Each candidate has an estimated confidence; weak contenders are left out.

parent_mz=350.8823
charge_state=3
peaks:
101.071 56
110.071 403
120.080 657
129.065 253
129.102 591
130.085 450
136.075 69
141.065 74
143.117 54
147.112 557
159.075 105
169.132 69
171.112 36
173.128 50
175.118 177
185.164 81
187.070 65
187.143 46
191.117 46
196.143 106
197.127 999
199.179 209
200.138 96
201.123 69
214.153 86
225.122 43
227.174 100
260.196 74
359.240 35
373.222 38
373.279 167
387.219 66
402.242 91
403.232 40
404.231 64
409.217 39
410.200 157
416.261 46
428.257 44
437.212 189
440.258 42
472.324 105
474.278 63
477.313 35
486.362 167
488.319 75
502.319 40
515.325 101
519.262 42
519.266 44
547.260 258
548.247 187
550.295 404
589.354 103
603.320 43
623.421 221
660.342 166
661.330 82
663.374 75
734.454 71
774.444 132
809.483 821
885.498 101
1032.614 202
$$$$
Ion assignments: 147.112 -> y1+, 260.196 -> y2+, 373.279 -> y3+, 187.143 -> y3++, 486.362 -> y4+, 623.421 -> y5+, 809.483 -> y7+, 129.102 -> y1-H2O+, 130.085 -> y1-NH3+, 734.454 -> y6-H2O+, 225.122 -> b2-NH3+, 410.200 -> b4-H2O+, 547.260 -> b5-H2O+, 548.247 -> b5-NH3+, 660.342 -> b6-H2O+, 661.330 -> b6-NH3+, 387.219 -> b7-H2O++, 101.071 -> a1+, 214.153 -> a2+, 143.117 -> internal IG-CO, 159.075 -> internal GE-CO, 171.112 -> internal IG, 187.070 -> internal GE, 199.179 -> internal LL-CO, 227.174 -> internal LL, 437.212 -> internal IGEH, 477.313 -> internal HLLL, 110.071 -> Imm-H
Matches:
* QIGEHLLLK	99%
Calculated monoisotopic mass: 1049.6233 Da
Precursor mass error: +1.7 ppm
Intensity explained: 54%
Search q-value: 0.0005
Source protein: Mitochondrial outer membrane protein SLC25A46 (SLC25A46, Q96AG3)
Protein's organism: Homo sapiens

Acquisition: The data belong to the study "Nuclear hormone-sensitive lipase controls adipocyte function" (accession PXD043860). Organism: Homo sapiens. Enzyme used for proteolysis: trypsin. Source instrument: Q Exactive. Fragment peaks have been charge-reduced to 1+ wherever their charge could be determined.